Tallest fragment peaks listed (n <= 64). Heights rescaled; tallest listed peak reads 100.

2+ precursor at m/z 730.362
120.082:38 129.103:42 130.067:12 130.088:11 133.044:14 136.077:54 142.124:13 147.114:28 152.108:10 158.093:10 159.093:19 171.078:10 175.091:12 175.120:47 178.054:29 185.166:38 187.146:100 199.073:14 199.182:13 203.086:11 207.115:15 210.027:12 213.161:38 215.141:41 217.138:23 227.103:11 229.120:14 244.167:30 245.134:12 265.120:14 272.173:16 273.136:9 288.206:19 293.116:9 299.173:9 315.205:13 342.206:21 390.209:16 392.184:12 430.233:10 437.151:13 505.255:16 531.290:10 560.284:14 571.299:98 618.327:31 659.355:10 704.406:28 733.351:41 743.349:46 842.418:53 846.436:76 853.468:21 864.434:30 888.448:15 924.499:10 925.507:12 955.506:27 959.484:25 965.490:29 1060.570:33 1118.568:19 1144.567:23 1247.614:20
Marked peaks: 175.120 y1, 531.290 y4, 888.448 y7, 959.484 y8, 1144.567 y10, 203.086 b2, 158.093 y1-NH3, 175.091 a2
Assignment: AMLGQAEEVVQER
Probability: 80%
Runners-up: n/a
Neutral mass: 1458.709 Da

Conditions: Sample species: Homo sapiens. Sample conditions: strain: Jurkat clone E6-1; material: cells; medium: RPMI-1640 with 10% FBS. Cleaved with trypsin. Acquisition was done on Q Exactive. The software merged each recognised isotope cluster into one peak at charge 1.